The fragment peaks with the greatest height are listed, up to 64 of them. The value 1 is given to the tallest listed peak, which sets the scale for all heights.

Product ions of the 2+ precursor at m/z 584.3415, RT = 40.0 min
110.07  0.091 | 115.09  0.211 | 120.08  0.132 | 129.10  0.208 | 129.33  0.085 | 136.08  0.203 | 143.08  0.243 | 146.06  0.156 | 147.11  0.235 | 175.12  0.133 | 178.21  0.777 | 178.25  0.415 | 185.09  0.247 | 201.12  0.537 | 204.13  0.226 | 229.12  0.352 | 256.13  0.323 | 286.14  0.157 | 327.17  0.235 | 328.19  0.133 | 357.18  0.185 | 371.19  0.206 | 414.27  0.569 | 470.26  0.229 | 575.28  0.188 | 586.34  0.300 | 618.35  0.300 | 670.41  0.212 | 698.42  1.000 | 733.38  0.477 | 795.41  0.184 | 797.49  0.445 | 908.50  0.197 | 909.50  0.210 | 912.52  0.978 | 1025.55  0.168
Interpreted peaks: 147.11 is y1, 204.13 is y2, 414.27 is y4, 698.42 is y7, 797.49 is y8, 912.52 is y9, 143.08 is b2, 371.19 is b4, 470.26 is b5, 129.10 is y1-H2O, 115.09 is a2, 328.19 is internal-IDV
Matches:
* AAIDVIGNPLGK	very high, 99%
Modifications: none; Formula: C52H90N14O16; Theoretical neutral mass: 1166.6659 Da; Mass error: +2.2 ppm; Matched intensity: 43%; Bond coverage: 7 of 11; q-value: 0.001; Neutral mass: 1166.668 Da

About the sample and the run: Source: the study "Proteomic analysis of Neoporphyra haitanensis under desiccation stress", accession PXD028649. Species: Pyropia haitanensis. Experimental condition: material: thalli; treatment: desiccation to 5% relative water content. Digestion: trypsin. Spectra were acquired by HCD fragmentation; the instrument was Orbitrap Fusion Lumos.